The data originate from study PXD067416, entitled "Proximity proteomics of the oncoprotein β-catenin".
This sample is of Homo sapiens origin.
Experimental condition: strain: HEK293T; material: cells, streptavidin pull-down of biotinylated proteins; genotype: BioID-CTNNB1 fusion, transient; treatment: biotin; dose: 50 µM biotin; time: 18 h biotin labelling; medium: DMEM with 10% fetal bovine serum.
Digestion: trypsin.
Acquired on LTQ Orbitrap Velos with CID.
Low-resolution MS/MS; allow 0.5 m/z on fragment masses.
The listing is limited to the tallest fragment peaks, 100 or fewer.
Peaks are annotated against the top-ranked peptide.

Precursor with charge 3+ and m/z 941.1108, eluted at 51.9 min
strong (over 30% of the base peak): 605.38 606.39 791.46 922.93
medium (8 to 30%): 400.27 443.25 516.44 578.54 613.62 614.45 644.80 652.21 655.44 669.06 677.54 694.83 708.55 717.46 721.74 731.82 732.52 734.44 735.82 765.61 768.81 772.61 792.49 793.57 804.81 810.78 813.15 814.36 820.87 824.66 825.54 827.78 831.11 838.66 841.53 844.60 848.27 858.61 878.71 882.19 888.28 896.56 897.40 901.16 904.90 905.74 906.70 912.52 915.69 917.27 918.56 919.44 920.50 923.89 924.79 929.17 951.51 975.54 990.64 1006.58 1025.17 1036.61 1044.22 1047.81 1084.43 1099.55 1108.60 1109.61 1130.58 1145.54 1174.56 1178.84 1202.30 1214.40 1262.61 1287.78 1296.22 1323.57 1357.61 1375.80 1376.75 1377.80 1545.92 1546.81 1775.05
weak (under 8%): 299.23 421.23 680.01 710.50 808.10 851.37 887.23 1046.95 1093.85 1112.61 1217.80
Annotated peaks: y5 = 605.38 | y5 isotope = 606.39 | y13^2+ = 694.83 | b6 = 732.52 | y6 = 734.44 | y7 = 791.46 | y7 isotope = 792.49 | b15^2+ = 831.11 | b16-H2O^2+ = 878.71 | y8 = 919.44 | b18^2+ = 951.51 | b8 = 975.54 | y9 = 990.64 | b20^2+ = 1044.22 | b21^2+ = 1108.60 | b10-NH3 = 1130.58 | b11 = 1262.61 | b12-H2O = 1357.61 | b12 = 1375.80 | b12 isotope = 1376.75 | b14 = 1545.92
Candidate peptides:
1. TEPM[Oxidation]AWNETADLGLDIGAQGEPLGYR at M+1 (40%)
2. none of these (60%)
Neutral mass: 2820.311 Da (M+1 peak)